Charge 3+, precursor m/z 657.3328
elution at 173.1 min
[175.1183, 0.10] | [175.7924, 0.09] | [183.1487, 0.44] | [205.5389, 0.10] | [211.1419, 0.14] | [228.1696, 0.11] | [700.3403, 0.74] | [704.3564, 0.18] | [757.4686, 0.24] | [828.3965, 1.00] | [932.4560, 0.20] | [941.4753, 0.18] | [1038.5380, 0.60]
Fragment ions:
- y1 +R, 175.1183
- y5, 700.3403
- y6 +Q, 828.3965
- y7 +L, 941.4753
- y8 +P, 1038.5380
- b6, 704.3564
- b8 +PM, 932.4560
- PL-CO internal, 183.1487
- PL internal, 211.1419
Likeliest peptide: LKAEDFPMPLQFTNYR
Assignment confidence: very likely, 90%
Mods: none | Calculated monoisotopic mass: 1968.9768 Da | Precursor mass error: -0.1 ppm | Matched intensity: 87% | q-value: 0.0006

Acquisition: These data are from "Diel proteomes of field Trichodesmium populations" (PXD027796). Conditions of this sample: organism: Trichodesmium; material: colonies of mixed morphology; setting: open ocean surface, subtropical Atlantic; extract: SDS protein extract, tryptic digest. Enzyme used for proteolysis: trypsin. Measurements were performed with Q Exactive HF as the instrument.